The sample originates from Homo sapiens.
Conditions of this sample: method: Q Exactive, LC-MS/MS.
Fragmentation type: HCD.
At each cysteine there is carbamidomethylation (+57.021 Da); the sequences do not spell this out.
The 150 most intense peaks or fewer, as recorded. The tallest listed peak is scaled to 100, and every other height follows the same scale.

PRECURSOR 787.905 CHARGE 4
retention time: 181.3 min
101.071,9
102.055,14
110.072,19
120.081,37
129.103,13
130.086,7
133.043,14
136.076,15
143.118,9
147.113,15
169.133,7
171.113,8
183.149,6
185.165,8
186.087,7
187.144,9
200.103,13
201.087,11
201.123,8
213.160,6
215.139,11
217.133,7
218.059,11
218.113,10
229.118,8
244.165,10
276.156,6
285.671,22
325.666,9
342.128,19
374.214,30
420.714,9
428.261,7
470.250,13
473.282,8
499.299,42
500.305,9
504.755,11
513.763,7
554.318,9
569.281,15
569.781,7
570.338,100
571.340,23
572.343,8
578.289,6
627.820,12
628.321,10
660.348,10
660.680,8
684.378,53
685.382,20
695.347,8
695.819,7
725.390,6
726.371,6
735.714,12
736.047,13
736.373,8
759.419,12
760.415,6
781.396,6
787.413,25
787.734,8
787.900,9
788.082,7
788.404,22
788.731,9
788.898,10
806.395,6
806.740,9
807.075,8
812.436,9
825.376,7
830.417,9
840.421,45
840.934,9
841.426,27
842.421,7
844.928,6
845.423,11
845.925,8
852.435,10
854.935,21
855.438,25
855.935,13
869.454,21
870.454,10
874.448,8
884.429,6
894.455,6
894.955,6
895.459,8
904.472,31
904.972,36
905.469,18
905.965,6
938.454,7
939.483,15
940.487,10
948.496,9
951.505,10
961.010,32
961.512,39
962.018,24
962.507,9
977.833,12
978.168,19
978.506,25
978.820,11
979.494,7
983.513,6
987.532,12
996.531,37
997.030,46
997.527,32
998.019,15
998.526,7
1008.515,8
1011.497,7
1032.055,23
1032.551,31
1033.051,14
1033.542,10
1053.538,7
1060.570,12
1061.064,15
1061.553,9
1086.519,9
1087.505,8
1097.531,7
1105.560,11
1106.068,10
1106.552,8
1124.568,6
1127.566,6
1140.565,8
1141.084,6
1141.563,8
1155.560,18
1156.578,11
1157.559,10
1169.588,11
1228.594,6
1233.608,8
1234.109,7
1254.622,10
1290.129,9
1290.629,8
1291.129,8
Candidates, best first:
1. RATVAPEDVSEVIFGHVLAAGCGQNPVRQA, almost certain
PTMs: only the fixed ones | Elemental formula: C135H218N42O43S | Matched intensity: 71% | Backbone bonds with an ion: 21 of 29 | From protein: Acetyl-CoA acetyltransferase, cytosolic (ACAT2, Q9BWD1) | Protein positions: 44-73 | Protein's organism: Homo sapiens | Stretches of unproven order: R1-V4, P6-E7, I13-H16, Q29-A30
Identified fragments:
| m/z | ion |
|---|---|
| 570.338 | y5 |
| 684.378 | y6 |
| 997.030 | b19^2+ M+1 |
| 840.421 | b8 |
| 499.299 | b5 |
| 961.512 | b18^2+ M+1 |
| 996.531 | b19^2+ |
| 120.081 | F immonium |
| 904.972 | b17^2+ M+1 |
| 997.527 | b19^2+ M+2 |
| 961.010 | b18^2+ |
| 904.472 | b17^2+ |
| 1032.551 | b20^2+ M+1 |
| 374.214 | y3 |
| 841.426 | b8 M+1 |
| 855.438 | b16^2+ M+1 |
| 978.506 | b28^3+ M+2 |
| 962.018 | b18^2+ M+2 |
| 1032.055 | b20^2+ |
| 571.340 | y5 M+1 |
| 285.671 | y5^2+ |
| 869.454 | y8 |
| 854.935 | b16^2+ |
| 685.382 | y6 M+1 |
| 342.128 | PED internal |
| 978.168 | b28^3+ M+1 |
| 110.072 | H immonium |
| 905.469 | b17^2+ M+2 |
| 1155.560 | b11 |
| 1061.064 | b21^2+ M+1 |
| 569.281 | b11-H2O^2+ |
| 939.483 | b9 |
| 1033.051 | b20^2+ M+2 |
| 102.055 | E immonium |
| 133.043 | C(cam) immonium |
| 855.935 | b16^2+ M+2 |
| 200.103 | y2-H2O |
| 470.250 | b9^2+ |
| 1060.570 | b21^2+ |
| 627.820 | b12^2+ |
| 987.532 | b19-H2O^2+ |
| 977.833 | b28^3+ |
| 218.059 | GC internal |
| 201.087 | y2-NH3 |
| 1105.560 | y21^2+ |
| 504.755 | b10-H2O^2+ |
| 852.435 | y8-NH3 |
| 1254.622 | b12 |
| 1106.068 | y21^2+ M+1 |
| 940.487 | b9 M+1 |
| 870.454 | y8 M+1 |
| 628.321 | b12^2+ M+1 |
| 218.113 | y2 |
| 1157.559 | y11 |
| 143.118 | VA-CO internal |
| 812.436 | y7 |
| 500.305 | b5 M+1 |
| 787.900 | prec^4+ |
| 101.071 | Q immonium |
| 420.714 | b8^2+ |
| 1086.519 | y10 |
| 1290.129 | b25^2+ |
| 895.459 | b17-H2O^2+ |
| 1140.565 | b22^2+ |
| 473.282 | y4 |
| 1290.629 | b25^2+ M+1 |
| 171.113 | VA internal |
| 1008.515 | b10-H2O |
| 1291.129 | b25^2+ M+2 |
| 572.343 | y5 M+2 |
| 185.165 | VI-CO internal |
| 229.118 | EV internal |
| 201.123 | TV internal |
| 186.087 | GQ internal |
| 569.781 | b11-H2O^2+ M+1 |
| 1053.538 | y20-NH3^2+ |
| 513.763 | b10^2+ |
| 428.261 | b4 |
| 1228.594 | y12 |
| 213.160 | VI internal |
| 1127.566 | a11 |
| 725.390 | b7 |
| 905.965 | b17^2+ M+3 |
| 578.289 | b11^2+ |